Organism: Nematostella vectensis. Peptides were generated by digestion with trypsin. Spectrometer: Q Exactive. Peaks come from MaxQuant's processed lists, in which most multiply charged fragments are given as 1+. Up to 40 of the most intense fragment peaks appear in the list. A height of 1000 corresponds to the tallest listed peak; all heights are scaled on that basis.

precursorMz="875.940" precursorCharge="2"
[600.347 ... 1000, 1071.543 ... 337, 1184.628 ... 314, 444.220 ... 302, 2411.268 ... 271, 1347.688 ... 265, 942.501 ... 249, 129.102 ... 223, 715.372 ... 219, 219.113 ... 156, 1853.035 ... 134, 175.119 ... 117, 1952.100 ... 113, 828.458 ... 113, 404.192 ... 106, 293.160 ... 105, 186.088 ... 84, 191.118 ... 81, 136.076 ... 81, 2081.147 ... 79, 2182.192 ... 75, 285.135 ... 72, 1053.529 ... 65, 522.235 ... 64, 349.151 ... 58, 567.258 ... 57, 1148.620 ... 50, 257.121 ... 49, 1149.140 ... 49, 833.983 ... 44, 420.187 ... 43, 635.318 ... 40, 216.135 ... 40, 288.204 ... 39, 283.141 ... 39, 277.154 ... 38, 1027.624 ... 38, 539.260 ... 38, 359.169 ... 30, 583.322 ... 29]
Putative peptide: FAGQYLENLDPSQLR
Conf.: 99%
Bonds covered: 10 of 14; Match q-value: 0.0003; Species: Nematostella vectensis; Residues the ladder does not order: F1-A2, G3-Q4, P11-Q13
Identified fragments: y1 (175.119), y2 (288.204), y5 (600.347), y6 (715.372), y7 (828.458), y8 (942.501), y9 (1071.543), y10 (1184.628), y11 (1347.688), b2 (219.113), b4 (404.192), b5 (567.258), y5-17 (583.322), y9-18 (1053.529), a2 (191.118), a5 (539.260), GQ internal (186.088), YL internal (277.154), GQY internal (349.151), AGQY internal (420.187), immonium Y (136.076)